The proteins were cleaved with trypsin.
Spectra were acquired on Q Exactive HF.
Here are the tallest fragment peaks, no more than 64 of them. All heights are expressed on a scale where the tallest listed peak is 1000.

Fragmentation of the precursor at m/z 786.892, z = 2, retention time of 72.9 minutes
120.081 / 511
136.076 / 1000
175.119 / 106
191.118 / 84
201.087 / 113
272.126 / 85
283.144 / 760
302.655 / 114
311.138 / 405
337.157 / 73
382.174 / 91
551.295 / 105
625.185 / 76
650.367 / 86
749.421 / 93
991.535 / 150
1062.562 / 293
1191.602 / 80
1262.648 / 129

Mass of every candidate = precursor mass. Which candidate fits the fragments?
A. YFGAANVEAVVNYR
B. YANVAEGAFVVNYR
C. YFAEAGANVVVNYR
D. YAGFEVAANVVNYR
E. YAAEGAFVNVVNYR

Option C. Matching the b and y ions to the spectrum gives 5 for A, 3 for B, 10 for C, 3 for D and 3 for E.

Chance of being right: 0.99
Fragment matches: y1 = 175.119, y4 = 551.295, y5 = 650.367, y6 = 749.421, y9 = 991.535, y10 = 1062.562, y11 = 1191.602, y12 = 1262.648, b2 = 311.138, b3 = 382.174, a2 = 283.144, int. AE = 201.087, int. AEA = 272.126, imm F = 120.081, imm Y = 136.076